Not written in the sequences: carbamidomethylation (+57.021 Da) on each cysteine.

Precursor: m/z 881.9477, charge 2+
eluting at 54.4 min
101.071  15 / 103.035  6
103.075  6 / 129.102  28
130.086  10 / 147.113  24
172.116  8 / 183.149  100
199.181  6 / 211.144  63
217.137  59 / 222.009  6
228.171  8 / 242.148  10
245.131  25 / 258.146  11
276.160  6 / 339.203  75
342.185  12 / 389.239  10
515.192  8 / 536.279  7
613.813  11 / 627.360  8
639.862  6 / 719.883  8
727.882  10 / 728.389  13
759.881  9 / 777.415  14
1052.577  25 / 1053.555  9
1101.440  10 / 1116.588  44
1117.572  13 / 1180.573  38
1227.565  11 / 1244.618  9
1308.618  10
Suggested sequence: MLPLQGAQM(ox)LQM(ox)LEK
Confidence: firm
Elemental formula: C75H131N19O23S3 | Monoisotopic mass: 1761.8827 Da | Backbone bonds with an ion: 9 of 14 | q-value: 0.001 | Observed mass: 1761.881 Da
Ion assignments: 339.203: internal PLQ; 217.137: a2; 1180.573: y10; 129.102: y1-H2O; 245.131: b2; 147.113: y1; 101.071: Q immonium; 777.415: y6; 342.185: b3; 258.146: y2-H2O; 389.239: y3; 1308.618: y11; 130.086: y1-NH3; 759.881: y13^2; 536.279: y4; 276.160: y2

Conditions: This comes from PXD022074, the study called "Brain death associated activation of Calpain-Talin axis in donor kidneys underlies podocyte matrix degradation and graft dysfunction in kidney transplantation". The sample derives from Homo sapiens. Sample conditions: run type: fraction series; material: kidney cortex biopsy, pooled; fraction: gel slice 16. The peptides come from proteins digested with trypsin. Mass spectrometer: Q Exactive HF.